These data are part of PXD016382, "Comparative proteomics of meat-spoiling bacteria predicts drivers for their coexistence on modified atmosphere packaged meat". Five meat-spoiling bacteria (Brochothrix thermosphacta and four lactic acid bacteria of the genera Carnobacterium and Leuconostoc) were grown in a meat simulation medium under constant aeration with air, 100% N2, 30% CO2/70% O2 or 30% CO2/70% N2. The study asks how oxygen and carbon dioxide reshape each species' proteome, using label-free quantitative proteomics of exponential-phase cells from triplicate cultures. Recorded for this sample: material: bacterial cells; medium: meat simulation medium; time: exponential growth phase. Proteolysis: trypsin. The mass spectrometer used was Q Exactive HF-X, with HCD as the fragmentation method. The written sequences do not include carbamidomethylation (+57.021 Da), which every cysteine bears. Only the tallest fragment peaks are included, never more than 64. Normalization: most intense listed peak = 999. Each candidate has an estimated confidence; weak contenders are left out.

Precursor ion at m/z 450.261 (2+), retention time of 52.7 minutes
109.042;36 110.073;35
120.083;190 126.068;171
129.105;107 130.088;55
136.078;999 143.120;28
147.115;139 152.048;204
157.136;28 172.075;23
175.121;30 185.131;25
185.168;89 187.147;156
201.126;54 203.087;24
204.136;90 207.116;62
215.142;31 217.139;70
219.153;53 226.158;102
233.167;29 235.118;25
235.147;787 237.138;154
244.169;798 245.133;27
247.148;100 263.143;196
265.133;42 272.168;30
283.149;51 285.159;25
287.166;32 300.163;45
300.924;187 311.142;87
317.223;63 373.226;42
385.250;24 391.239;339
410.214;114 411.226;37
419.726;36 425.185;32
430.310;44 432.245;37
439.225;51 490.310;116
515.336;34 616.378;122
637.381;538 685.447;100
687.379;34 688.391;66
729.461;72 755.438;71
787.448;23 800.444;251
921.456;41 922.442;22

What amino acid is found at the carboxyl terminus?
K (lysine).

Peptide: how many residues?
Number of residues: 7.

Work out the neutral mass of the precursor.
The m/z less the proton mass (1.00728), all multiplied by 2, is 898.507 Da.

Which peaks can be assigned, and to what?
{"147.115": "y1", "244.169": "y2", "391.239": "y3", "490.310": "y4", "637.381": "y5", "800.444": "y6", "263.143": "b2", "410.214": "b3", "129.105": "y1-H2O", "130.088": "y1-NH3", "226.158": "y2-H2O", "373.226": "y3-H2O", "245.133": "b2-H2O", "235.147": "a2", "219.153": "internal-FV-CO", "247.148": "internal-FV", "283.149": "internal-YF-CO", "311.142": "internal-YF", "120.083": "immonium F", "136.078": "immonium Y"}

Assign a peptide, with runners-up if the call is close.
VYFVFPK
Match probability: 99%
Runners-up: none